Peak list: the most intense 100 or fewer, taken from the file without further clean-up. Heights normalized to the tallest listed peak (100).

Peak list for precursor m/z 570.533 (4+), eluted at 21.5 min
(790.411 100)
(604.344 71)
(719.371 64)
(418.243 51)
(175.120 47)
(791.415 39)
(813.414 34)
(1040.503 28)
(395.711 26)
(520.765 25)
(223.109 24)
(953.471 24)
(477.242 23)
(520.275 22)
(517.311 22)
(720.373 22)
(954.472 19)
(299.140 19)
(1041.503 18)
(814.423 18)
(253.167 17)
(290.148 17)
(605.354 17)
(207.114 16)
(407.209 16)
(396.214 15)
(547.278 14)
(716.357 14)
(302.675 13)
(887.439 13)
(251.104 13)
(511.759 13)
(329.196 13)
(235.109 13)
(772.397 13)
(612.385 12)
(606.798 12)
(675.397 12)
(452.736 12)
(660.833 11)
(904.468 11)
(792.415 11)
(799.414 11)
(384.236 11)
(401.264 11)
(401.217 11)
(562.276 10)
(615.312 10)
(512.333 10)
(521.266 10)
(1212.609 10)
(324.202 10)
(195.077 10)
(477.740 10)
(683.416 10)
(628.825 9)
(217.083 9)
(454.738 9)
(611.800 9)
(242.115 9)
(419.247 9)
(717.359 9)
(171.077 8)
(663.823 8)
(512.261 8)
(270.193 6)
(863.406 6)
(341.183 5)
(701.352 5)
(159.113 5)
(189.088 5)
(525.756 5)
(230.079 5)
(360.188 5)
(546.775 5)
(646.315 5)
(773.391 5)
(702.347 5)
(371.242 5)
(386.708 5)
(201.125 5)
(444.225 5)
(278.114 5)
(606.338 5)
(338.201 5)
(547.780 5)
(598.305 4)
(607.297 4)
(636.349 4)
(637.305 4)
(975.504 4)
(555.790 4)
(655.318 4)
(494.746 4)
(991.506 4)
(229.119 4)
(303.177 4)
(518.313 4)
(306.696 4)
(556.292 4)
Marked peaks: 175.12: y1, 663.82: y13 2+, 604.34: b5, 302.68: b5 2+, 953.47: b8, 477.24: b8 2+, 1040.50: b9, 520.77: b9 2+, 270.19: y2-H2O, 418.24: y3-NH3, 611.80: y12-NH3 2+, 655.32: y13-NH3 2+, 511.76: b9-H2O 2+, 863.41: b17-H2O 2+, 303.18: b5 2+ iso1, 419.25: y3-NH3 iso1, 477.74: b8 2+ iso1, 512.26: b9-H2O 2+ iso1, 521.27: b9 2+ iso1, 954.47: b8 iso1, 1041.50: b9 iso1
Top hit: LAKQYHPDSGSNTADSATFIR - strong, 90%
Precursor neutral mass: 2278.103 Da
Residues the ladder does not order: L1-Y5, H6-D8, G10-I20

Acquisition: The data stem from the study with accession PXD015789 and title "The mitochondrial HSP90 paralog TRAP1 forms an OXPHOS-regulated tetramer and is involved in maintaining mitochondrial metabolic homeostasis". Origin (species): Homo sapiens. Sample details: strain: HEK293T; material: mitochondrial lysate pull-down; treatment: bait: TRAP1 wild type. For digestion, trypsin was used. Instrument used: Q Exactive. Fragmentation used: HCD.